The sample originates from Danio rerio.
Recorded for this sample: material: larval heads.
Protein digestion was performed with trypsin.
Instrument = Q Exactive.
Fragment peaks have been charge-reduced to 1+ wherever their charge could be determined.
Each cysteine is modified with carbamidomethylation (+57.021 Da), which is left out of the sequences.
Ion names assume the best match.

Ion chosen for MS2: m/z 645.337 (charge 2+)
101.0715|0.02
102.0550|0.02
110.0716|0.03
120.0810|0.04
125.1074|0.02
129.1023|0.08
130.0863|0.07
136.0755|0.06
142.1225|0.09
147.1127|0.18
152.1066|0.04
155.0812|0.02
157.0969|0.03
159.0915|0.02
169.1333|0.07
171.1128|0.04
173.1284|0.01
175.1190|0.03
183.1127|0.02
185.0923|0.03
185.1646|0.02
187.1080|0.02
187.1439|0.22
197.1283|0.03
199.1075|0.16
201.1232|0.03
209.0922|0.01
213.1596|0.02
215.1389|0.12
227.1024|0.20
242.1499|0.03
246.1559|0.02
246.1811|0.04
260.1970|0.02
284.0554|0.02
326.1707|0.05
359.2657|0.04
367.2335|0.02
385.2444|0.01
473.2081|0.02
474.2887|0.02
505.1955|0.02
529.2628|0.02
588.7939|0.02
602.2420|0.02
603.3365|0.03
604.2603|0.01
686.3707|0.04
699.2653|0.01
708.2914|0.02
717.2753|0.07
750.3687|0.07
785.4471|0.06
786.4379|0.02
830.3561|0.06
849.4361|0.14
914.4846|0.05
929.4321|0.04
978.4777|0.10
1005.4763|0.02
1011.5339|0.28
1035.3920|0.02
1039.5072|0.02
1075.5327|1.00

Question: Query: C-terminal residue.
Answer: That is lysine (K).

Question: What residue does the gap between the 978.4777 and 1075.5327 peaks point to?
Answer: The match is proline (P): gap 97.0550, residue mass 97.0528.

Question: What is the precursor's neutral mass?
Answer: 1288.659 Da, which is the difference m/z − 1.00728 multiplied by 2.

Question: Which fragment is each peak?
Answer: y9 (1075.53) | y9-CH4SO (1011.53) | a2 (187.14) | internal-PE (227.10) | y1 (147.11) | internal-TP (199.11) | y7 (849.44) | b2 (215.14) | y8 (978.48) | y1-H2O (129.10) | internal-PEVM(+15.99)ED (717.28) | y1-NH3 (130.09) | y6 (750.37) | internal-PEV (326.17) | y8-CH4SO (914.48) | y6-CH4SO (686.37) | internal-TP-CO (171.11) | y2 (246.18) | y3 (359.27) | b2-H2O (197.13) | y5 (603.34) | y10 2+ (588.79) | internal-EVM(+15.99)E (505.20) | internal-PEVM(+15.99) (473.21) | y9-H2O 2+ (529.26) | y4 (474.29) | imm E (102.06) | internal-LV-CO (185.16) | internal-LV (213.16) | internal-PE-H2O (209.09)

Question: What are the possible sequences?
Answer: LTPEVM(+15.99)EDLVK
Posterior probability: 0.99

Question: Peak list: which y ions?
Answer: y1, y2, y3, y4, y5, y6, y7, y8, y9 and y10.

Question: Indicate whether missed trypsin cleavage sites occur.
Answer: It has none.

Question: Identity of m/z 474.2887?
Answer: The identity of the m/z 474.2887 peak is y4: the last 4 residues (DLVK), charge 1+.